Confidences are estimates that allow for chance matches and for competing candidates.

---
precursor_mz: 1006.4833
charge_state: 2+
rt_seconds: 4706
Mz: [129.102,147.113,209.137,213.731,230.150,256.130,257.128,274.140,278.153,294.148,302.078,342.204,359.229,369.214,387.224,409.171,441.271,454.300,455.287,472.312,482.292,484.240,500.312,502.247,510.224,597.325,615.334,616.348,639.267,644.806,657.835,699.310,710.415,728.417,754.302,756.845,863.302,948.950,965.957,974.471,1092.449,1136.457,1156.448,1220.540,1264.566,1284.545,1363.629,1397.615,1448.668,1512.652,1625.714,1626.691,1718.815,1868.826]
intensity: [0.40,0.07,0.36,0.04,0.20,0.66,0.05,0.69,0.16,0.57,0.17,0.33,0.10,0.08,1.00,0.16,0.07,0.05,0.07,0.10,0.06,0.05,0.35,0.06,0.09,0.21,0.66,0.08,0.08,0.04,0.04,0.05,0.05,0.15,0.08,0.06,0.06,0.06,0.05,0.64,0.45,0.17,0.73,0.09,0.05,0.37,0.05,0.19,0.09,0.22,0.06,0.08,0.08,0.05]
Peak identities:
* 387.224 = b4
* 1156.448 = y9
* 274.140 = b3
* 615.334 = b6
* 256.130 = b3-H2O
* 294.148 = y2
* 1092.449 = y9-CH4SO
* 129.102 = y1-H2O
* 1284.545 = y10
* 500.312 = b5
* 342.204 = LID internal
* 1512.652 = y12
* 597.325 = b6-H2O
* 230.150 = y2-CH4SO
* 1397.615 = y11
* 409.171 = y3
* 728.417 = b7
* 359.229 = a4
* 472.312 = a5
* 1220.540 = y10-CH4SO
* 510.224 = y4
* 639.267 = y5
* 369.214 = b4-H2O
* 1718.815 = b15
* 754.302 = y6
* 147.113 = y1
* 441.271 = VLID internal
* 455.287 = LIDI internal
* 482.292 = b5-H2O
* 710.415 = b7-H2O
* 699.310 = y11++
Sequence: SSVLIDIKPW[Trp->Kynurenin]DDETDM[Oxidation]K
Match probability: 85%
Other candidates: none of these [15%]
PTMs: oxidation to kynurenine on W10 and oxidation on M16; Molecular formula: C86H138N20O33S; Calculated monoisotopic mass: 2010.9456 Da; Explained intensity: 77%; Bonds covered: 12 of 16; Observed mass: 2010.952 Da; Order not fixed by the main ion series: S1-V3, P9-D11

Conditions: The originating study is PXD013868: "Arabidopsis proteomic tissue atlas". The sample was obtained from Arabidopsis thaliana. Protein cleavage by trypsin. Instrument: Q Exactive HF, HCD.